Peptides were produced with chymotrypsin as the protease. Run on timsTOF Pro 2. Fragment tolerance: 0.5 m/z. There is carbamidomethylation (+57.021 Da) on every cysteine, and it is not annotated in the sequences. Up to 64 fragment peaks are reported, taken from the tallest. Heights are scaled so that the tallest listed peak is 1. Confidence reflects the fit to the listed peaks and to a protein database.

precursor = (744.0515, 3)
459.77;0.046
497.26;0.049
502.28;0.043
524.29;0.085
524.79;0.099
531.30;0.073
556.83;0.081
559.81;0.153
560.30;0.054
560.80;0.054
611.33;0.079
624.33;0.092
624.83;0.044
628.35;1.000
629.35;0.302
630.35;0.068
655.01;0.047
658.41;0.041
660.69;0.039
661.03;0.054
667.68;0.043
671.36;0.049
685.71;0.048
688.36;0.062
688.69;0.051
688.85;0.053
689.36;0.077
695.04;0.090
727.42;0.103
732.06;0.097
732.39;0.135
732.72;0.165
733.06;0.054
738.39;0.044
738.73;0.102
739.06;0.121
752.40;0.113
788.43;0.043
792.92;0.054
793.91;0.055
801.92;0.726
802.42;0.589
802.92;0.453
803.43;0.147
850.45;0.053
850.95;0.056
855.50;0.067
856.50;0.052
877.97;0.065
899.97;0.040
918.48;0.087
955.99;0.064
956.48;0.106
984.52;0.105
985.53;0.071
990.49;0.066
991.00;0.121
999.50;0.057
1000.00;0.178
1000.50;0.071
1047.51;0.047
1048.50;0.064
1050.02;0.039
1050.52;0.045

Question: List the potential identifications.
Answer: YVKPVAMEEAQEKVPPNSTL (99%)

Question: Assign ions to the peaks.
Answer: {"531.30": "y5", "628.35": "y6", "727.42": "y7", "855.50": "y8", "556.83": "y10^2", "658.41": "b6", "918.48": "b8", "1047.51": "b9", "524.29": "b9^2", "559.81": "b10^2", "752.40": "b13^2", "801.92": "b14^2", "956.48": "b17^2", "1000.00": "b18^2", "984.52": "y9 or y18^2", "629.35": "y6 isotope"}

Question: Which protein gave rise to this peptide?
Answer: S-arrestin (SAG, P10523), residues 259 to 278.

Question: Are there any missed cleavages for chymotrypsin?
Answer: 1, C-terminal to Y1.

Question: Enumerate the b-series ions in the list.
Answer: b6, b8, b9, b10, b13, b14, b17 and b18.